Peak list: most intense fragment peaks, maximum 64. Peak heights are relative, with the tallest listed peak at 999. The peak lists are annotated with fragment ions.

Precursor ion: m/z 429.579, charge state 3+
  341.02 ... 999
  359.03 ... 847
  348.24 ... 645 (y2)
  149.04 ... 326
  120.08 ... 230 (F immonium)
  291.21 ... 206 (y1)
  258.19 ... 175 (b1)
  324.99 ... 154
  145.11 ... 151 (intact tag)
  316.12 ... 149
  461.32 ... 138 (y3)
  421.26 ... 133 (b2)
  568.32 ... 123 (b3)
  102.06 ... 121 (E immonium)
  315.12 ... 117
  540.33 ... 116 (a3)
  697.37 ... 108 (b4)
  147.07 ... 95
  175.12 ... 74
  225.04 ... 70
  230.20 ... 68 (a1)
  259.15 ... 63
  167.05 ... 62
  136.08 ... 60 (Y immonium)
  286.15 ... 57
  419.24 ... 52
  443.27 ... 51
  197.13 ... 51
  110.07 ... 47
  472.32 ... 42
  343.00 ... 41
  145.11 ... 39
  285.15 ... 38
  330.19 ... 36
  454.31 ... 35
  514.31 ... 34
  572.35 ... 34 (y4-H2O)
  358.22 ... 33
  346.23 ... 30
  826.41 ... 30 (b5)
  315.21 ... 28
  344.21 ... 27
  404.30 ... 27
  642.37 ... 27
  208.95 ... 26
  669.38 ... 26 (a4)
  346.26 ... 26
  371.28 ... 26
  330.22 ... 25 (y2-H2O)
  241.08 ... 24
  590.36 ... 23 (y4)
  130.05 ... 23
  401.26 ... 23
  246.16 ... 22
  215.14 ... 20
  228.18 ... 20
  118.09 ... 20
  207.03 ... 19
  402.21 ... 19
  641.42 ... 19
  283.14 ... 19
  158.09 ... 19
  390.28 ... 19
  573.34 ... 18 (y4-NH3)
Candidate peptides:
1. [+144.1021]-LYFEELGK[+144.1021], confident
PTMs: an iTRAQ 4-plex tag on the N-terminus and an iTRAQ 4-plex tag on K8
Chemical formula: C56[13C]6H95N11[15N]2O16
Monoisotopic mass: 1285.7162 Da
Intensity explained: 38%
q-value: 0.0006
Protein's organism: Mus musculus
Precursor neutral mass: 1285.715 Da
Residues whose order the peaks leave open: none

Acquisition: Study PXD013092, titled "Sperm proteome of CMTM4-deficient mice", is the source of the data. Derived from Mus musculus. The peptides come from proteins digested with trypsin. Measurements were performed with Q Exactive as the instrument.